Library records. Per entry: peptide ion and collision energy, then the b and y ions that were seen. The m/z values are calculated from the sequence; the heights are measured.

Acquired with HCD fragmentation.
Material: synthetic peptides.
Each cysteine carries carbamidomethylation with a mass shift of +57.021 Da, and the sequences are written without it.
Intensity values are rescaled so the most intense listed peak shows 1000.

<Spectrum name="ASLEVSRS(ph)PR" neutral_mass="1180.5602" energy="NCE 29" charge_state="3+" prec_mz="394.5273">
<msms>
  <peak mz="159.076" intensity="380" ann="b2+"/>
  <peak mz="175.119" intensity="290" ann="y1+"/>
  <peak mz="272.172" intensity="1000" ann="y2+"/>
  <peak mz="341.655" intensity="30" ann="y5++"/>
  <peak mz="391.189" intensity="170" ann="y6++"/>
  <peak mz="455.711" intensity="150" ann="y7++"/>
  <peak mz="512.253" intensity="150" ann="y8++"/>
  <peak mz="555.769" intensity="120" ann="y9++"/>
  <peak mz="682.303" intensity="40" ann="y5+"/>
  <peak mz="781.372" intensity="50" ann="y6+"/>
</msms>
</Spectrum>

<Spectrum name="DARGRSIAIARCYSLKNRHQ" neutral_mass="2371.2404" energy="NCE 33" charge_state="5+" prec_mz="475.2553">
<msms>
  <peak mz="147.076" intensity="1000" ann="y1+"/>
  <peak mz="187.071" intensity="62" ann="b2+"/>
  <peak mz="220.622" intensity="16" ann="y3++"/>
  <peak mz="277.643" intensity="125" ann="y4++"/>
  <peak mz="278.651" intensity="234" ann="b5++"/>
  <peak mz="284.135" intensity="141" ann="y2+"/>
  <peak mz="322.167" intensity="78" ann="b6++"/>
  <peak mz="341.691" intensity="125" ann="y5++"/>
  <peak mz="378.709" intensity="31" ann="b7++"/>
  <peak mz="389.895" intensity="172" ann="b11+++"/>
  <peak mz="398.233" intensity="47" ann="y6++"/>
  <peak mz="414.228" intensity="281" ann="b8++"/>
  <peak mz="440.236" intensity="188" ann="y3+"/>
  <peak mz="441.749" intensity="78" ann="y7++"/>
  <peak mz="443.239" intensity="312" ann="b12+++"/>
  <peak mz="470.770" intensity="172" ann="b9++"/>
  <peak mz="478.246" intensity="62" ann="y11+++"/>
  <peak mz="497.593" intensity="94" ann="b13+++"/>
  <peak mz="506.288" intensity="94" ann="b10++"/>
  <peak mz="515.940" intensity="78" ann="y12+++"/>
  <peak mz="523.281" intensity="516" ann="y8++"/>
  <peak mz="526.604" intensity="625" ann="b14+++"/>
  <peak mz="539.619" intensity="281" ann="y13+++"/>
  <peak mz="554.279" intensity="844" ann="y4+"/>
  <peak mz="556.295" intensity="94" ann="b5+"/>
  <peak mz="564.298" intensity="406" ann="b15+++"/>
  <peak mz="577.314" intensity="62" ann="y14+++"/>
  <peak mz="584.339" intensity="47" ann="b11++"/>
  <peak mz="603.296" intensity="78" ann="y9++"/>
  <peak mz="606.325" intensity="203" ann="y15+++"/>
  <peak mz="606.997" intensity="266" ann="b16+++"/>
  <peak mz="645.011" intensity="47" ann="b17+++"/>
  <peak mz="677.366" intensity="47" ann="y17+++"/>
  <peak mz="682.374" intensity="172" ann="y5+"/>
  <peak mz="697.045" intensity="94" ann="b18+++"/>
</msms>
</Spectrum>

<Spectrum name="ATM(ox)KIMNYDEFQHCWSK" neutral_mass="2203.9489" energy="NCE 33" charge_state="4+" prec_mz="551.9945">
<msms>
  <peak mz="147.113" intensity="1000" ann="y1+"/>
  <peak mz="173.092" intensity="897" ann="b2+"/>
  <peak mz="234.145" intensity="721" ann="y2+"/>
  <peak mz="359.160" intensity="103" ann="y5++"/>
  <peak mz="420.224" intensity="427" ann="y3+"/>
  <peak mz="423.190" intensity="103" ann="y6++"/>
  <peak mz="496.724" intensity="309" ann="y7++"/>
  <peak mz="561.245" intensity="338" ann="y8++"/>
  <peak mz="580.255" intensity="809" ann="y4+"/>
  <peak mz="618.759" intensity="500" ann="y9++"/>
  <peak mz="678.295" intensity="147" ann="y15+++"/>
  <peak mz="692.347" intensity="147" ann="b6+"/>
  <peak mz="700.290" intensity="471" ann="y10++"/>
  <peak mz="711.978" intensity="88" ann="y16+++"/>
  <peak mz="717.314" intensity="985" ann="y5+"/>
  <peak mz="757.312" intensity="147" ann="y11++"/>
  <peak mz="822.832" intensity="279" ann="y12++"/>
  <peak mz="845.372" intensity="309" ann="y6+"/>
  <peak mz="879.374" intensity="132" ann="y13++"/>
  <peak mz="992.441" intensity="250" ann="y7+"/>
  <peak mz="1121.483" intensity="118" ann="y8+"/>
  <peak mz="1236.510" intensity="279" ann="y9+"/>
  <peak mz="1399.574" intensity="103" ann="y10+"/>
</msms>
</Spectrum>

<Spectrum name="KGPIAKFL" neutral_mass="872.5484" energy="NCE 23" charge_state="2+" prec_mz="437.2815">
<msms>
  <peak mz="132.102" intensity="235" ann="y1+"/>
  <peak mz="186.124" intensity="153" ann="b2+"/>
  <peak mz="279.170" intensity="674" ann="y2+"/>
  <peak mz="298.200" intensity="20" ann="b6++"/>
  <peak mz="344.723" intensity="408" ann="y6++"/>
  <peak mz="371.734" intensity="1000" ann="b7++"/>
  <peak mz="373.234" intensity="31" ann="y7++"/>
  <peak mz="396.261" intensity="112" ann="b4+"/>
  <peak mz="407.265" intensity="133" ann="y3+"/>
  <peak mz="467.298" intensity="357" ann="b5+"/>
  <peak mz="478.302" intensity="204" ann="y4+"/>
  <peak mz="591.386" intensity="41" ann="y5+"/>
  <peak mz="595.393" intensity="908" ann="b6+"/>
  <peak mz="688.439" intensity="357" ann="y6+"/>
  <peak mz="742.461" intensity="204" ann="b7+"/>
  <peak mz="745.461" intensity="898" ann="y7+"/>
</msms>
</Spectrum>